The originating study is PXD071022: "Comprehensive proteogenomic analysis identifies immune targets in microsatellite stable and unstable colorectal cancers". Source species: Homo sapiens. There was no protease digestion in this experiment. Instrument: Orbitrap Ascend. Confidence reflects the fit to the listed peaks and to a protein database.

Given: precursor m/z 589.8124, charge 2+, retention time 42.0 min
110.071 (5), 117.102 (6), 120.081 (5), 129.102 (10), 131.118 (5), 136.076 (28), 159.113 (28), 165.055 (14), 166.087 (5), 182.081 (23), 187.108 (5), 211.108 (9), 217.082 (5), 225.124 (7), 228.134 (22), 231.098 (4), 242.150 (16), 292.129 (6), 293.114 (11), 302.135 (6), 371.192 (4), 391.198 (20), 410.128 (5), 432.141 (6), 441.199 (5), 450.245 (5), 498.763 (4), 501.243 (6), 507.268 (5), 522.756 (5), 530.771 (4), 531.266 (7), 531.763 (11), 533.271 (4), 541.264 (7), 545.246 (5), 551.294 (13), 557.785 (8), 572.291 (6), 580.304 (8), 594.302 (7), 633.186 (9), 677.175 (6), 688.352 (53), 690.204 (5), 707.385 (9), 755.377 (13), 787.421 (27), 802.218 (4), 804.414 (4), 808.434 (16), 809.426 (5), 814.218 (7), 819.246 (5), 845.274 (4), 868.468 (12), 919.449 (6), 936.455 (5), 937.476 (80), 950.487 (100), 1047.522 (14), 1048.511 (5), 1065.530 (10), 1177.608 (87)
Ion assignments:
mz,ion
182.08,y1 +Y
594.30,y4 +QRQ
707.39,y5 +L
808.43,y6 +T
937.48,y7 +E
1065.53,y8 +Q
533.27,y8 2+
242.15,b2 +IQ
371.19,b3 +E
292.13,y2-H2O
293.11,y2-NH3
1047.52,y8-H2O
1048.51,y8-NH3
225.12,b2-NH3
136.08,immonium Y
First choice: IQETLQRQY, 0.99
Chemical formula: C51H83N15O17 | Monoisotopic mass: 1177.6091 Da | Protein: Nuclear pore complex protein Nup155 (NUP155, O75694) | Protein positions: 1157-1165 | Protein's organism: Homo sapiens | Stretches of unproven order: Q6-Q8
Probable co-eluting peptide: VQYVHTQRF (2+), giving y1 166.09, b2 228.13, b3 391.20, y3 450.25, y4 551.29, y5 688.35, y6 787.42, y7 950.49